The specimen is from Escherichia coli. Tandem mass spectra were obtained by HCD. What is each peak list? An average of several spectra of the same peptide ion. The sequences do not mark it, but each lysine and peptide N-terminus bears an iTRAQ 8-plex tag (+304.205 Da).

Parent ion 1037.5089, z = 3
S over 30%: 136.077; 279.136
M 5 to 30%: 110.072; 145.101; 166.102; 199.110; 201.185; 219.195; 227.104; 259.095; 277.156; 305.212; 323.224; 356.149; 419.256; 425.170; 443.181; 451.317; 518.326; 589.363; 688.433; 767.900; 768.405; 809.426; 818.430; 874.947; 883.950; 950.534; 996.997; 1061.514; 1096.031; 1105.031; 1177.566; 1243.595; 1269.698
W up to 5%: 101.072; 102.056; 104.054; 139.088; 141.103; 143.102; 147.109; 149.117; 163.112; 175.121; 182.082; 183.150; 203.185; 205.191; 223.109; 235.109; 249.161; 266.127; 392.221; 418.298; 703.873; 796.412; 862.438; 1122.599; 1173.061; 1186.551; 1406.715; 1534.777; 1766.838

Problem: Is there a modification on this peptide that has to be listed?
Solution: Modifications to report: none.

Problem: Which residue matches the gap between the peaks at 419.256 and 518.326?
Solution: They sit 99.070 apart, and that matches valine (V) (residue mass 99.068).

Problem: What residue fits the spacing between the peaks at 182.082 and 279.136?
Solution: The match is proline (P): gap 97.054, residue mass 97.053.

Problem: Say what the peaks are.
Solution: y1 +Y = 182.082; y2 +P = 279.136; y3 +L = 392.221; b1 +N = 419.256; b2 +V = 518.326; b3 +A = 589.363; b4 +V = 688.433; b6 +FD = 950.534; b8 +TA = 1122.599; b9 +F = 1269.698; b10 +H = 1406.715; b10++ = 703.873; b11 +Q = 1534.777; b11++ = 767.900; b12++ +T = 818.430; b13++ +M = 883.950; b15++ +PE = 996.997; b16++ +E = 1061.514; b17++ +S = 1105.031; b18++ +Y = 1186.551; b12-H2O++ = 809.426; b13-H2O++ = 874.947; b17-H2O++ = 1096.031; b18-H2O++ = 1177.566; int(PE-CO) = 199.110; int(PE) = 227.104; int(YA) = 235.109; int(YL-CO) = 249.161; int(EE) = 259.095; int(HQ) = 266.127; int(YL) = 277.156; int(PEE) = 356.149; int(PEES) = 443.181; immonium Q = 101.072; immonium E = 102.056; immonium M = 104.054; immonium H = 110.072; immonium Y = 136.077; tag ion = 305.212; b11++ 13C = 768.405

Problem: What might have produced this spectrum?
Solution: {"NVAVFDTAFHQTMPEESYLYALPY": "firm"}